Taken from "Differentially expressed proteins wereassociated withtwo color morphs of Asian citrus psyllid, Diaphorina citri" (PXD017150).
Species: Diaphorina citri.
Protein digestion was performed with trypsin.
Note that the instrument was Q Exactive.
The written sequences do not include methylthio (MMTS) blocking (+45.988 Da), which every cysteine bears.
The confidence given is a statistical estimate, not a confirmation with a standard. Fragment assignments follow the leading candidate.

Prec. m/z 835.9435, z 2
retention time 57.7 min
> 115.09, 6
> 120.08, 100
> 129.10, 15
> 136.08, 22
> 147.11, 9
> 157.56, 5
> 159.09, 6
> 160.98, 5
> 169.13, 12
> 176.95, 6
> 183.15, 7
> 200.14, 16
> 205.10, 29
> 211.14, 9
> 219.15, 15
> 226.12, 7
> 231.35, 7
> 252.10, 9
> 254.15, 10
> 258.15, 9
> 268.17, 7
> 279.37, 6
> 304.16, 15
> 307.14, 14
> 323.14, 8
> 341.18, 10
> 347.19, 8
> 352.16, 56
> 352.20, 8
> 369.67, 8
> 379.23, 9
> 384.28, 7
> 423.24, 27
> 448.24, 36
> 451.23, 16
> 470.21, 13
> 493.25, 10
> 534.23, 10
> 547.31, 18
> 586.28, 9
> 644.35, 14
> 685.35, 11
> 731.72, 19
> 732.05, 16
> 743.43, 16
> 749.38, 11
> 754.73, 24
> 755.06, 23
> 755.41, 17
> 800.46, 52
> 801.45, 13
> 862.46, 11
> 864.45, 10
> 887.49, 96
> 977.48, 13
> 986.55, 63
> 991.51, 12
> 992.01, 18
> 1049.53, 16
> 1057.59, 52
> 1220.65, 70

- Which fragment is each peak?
  y1 147.11
y3 347.19
y4 448.24
y5 547.31
y7 743.43
y8 800.46
y9 887.49
y10 986.55
y11 1057.59
y12 1220.65
b2 205.10
b3 352.16
b4 451.23
y1-H2O 129.10
y2-H2O 258.15
a4 423.24
internal GPV 254.15
internal GFV 304.16
internal VSGP 341.18
Imm-F 120.08
Imm-Y 136.08

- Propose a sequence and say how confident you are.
  FGFVYAVSGPVVTAEK (confidence 0.99)